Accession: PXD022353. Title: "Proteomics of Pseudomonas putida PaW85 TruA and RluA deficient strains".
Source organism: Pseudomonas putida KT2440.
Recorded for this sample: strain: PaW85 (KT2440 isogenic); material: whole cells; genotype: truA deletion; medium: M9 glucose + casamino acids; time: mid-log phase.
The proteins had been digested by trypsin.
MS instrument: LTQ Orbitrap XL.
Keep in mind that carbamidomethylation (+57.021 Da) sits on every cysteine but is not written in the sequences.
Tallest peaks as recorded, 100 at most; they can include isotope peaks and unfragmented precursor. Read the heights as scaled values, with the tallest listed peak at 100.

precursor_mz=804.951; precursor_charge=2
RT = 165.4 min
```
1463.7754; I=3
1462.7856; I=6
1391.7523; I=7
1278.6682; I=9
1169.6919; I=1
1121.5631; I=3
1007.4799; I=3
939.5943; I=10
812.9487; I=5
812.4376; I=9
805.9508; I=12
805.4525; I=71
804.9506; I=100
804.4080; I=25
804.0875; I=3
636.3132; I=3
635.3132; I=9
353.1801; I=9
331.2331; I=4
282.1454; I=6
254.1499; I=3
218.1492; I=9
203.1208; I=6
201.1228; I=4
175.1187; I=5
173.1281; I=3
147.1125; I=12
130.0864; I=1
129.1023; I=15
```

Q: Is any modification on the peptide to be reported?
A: Yes, the following: cyclisation to pyroglutamate on the N-terminus.

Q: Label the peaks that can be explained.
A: {"147.1125": "y_1 +K", "218.1492": "y_2 +A", "331.2331": "y_3 +L", "939.5943": "y_8", "1169.6919": "y_10 +TE", "282.1454": "b_3 +(pyro)-QGI", "353.1801": "b_4 +A", "1278.6682": "b_12", "1391.7523": "b_13 +L", "1462.7856": "b_14 +A", "129.1023": "y_1-H2O", "130.0864": "y_1-NH3", "201.1228": "y_2-NH3", "254.1499": "a_3", "804.9506": "precursor 2+", "805.4525": "precursor 2+ iso1", "805.9508": "precursor 2+ iso2"}

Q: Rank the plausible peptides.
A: (pyro)-QGIASTEPLRLELAK
Match confidence: high

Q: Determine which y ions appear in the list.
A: y1, y2, y3, y8 and y10.

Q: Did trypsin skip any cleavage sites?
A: After R10; 1 in total.

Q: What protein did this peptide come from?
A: Glycosyl transferase (PP_1786, Q88LZ0), residues 508 to 522.

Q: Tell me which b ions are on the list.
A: b3, b4, b12, b13 and b14.